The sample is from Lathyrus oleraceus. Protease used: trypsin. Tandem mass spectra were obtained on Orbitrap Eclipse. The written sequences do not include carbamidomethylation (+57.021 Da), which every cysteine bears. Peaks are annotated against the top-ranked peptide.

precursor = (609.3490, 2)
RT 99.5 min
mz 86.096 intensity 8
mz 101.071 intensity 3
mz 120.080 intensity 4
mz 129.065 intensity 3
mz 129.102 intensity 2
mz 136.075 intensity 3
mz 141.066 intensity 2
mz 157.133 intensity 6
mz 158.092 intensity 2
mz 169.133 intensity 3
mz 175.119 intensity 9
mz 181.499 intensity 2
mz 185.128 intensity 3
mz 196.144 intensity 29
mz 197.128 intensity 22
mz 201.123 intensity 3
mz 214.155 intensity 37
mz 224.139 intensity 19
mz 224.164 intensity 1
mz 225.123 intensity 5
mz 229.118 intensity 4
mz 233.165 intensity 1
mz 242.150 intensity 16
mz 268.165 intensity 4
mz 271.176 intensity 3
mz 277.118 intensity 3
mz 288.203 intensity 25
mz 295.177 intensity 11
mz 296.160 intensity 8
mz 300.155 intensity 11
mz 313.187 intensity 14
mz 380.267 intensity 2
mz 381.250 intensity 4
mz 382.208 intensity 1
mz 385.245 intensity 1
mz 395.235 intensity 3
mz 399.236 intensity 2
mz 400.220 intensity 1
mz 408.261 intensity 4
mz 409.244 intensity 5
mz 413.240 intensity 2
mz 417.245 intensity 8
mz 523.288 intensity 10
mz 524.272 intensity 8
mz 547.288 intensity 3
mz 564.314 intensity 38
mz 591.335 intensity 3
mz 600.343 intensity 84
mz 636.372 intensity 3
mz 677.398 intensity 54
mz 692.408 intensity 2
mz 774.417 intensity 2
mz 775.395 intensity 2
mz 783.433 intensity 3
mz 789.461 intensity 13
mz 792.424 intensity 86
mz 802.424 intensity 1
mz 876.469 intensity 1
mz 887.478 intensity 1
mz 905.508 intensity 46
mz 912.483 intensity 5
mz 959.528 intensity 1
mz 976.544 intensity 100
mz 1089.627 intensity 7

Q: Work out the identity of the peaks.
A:
175.12: y1 +R
288.20: y2 +L
417.25: y3 +E
564.31: y4 +F
677.40: y5 +I
792.42: y6 +D
905.51: y7 +L
976.54: y8 +A
1089.63: y9 +L
242.15: b2 +QL
313.19: b3 +A
158.09: y1-NH3
271.18: y2-NH3
399.24: y3-H2O
400.22: y3-NH3
547.29: y4-NH3
774.42: y6-H2O
775.40: y6-NH3
224.14: b2-H2O
225.12: b2-NH3
295.18: b3-H2O
296.16: b3-NH3
408.26: b4-H2O
409.24: b4-NH3
523.29: b5-H2O
524.27: b5-NH3
636.37: b6-H2O
783.43: b7-H2O
912.48: b8-H2O
101.07: a1
214.16: a2
600.34: parent-H2O^2+
157.13: int(LA-CO)
185.13: int(LA)
201.12: int(LD-CO)
229.12: int(LD)
277.12: int(FE)
300.16: int(ALD)
413.24: int(LALD)
86.10: immonium L/I
120.08: immonium F

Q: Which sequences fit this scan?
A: QLALDIFELR
Confidence: high, 99%

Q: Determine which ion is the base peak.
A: The m/z 976.544 peak is y8, meaning the last 8 residues (ALDIFELR), charge 1+.

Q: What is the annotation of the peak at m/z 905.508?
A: The peak at m/z 905.508 is y7: the last 7 residues (LDIFELR), charge 1+.

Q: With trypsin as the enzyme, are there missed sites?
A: Missed sites: 0.

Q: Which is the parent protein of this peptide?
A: AT1G65230-like protein (KIW84_033412, A0A9D4XWK2, Pisum sativum), residues 134 to 143.